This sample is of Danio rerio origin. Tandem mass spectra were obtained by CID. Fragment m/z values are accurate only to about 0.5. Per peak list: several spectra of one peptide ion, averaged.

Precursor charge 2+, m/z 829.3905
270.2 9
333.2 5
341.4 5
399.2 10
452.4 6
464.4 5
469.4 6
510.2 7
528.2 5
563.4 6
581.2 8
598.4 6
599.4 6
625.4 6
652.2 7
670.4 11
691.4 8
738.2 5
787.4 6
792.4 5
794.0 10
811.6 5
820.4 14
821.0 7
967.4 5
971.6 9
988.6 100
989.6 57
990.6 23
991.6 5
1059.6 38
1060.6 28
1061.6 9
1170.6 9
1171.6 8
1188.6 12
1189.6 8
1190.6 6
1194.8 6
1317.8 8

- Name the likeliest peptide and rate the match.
  APGDEEAPAENLMVSK [0.99]

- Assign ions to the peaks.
  y3 333.2 | b4 341.4 | b5-H2O 452.4 | y4 464.4 | b6-H2O 581.2 | b6 599.4 | b7-H2O 652.2 | b7 670.4 | y6 691.4 | y15++ 794.0 | b10 967.4 | y9-NH3 971.6 | y9 988.6 | y9 13C 989.6 | y10 1059.6 | y10 13C 1060.6 | y11-H2O 1170.6 | y11 1188.6 | y11 13C 1189.6 | b12 1194.8 | y12 1317.8

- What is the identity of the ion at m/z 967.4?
  The peak at m/z 967.4 is assigned to b10, which represents the first 10 residues (APGDEEAPAE), charge 1+.

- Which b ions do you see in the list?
  b4, b6, b7, b10 and b12.

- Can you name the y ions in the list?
  y3, y4, y6, y9, y10, y11, y12 and y15.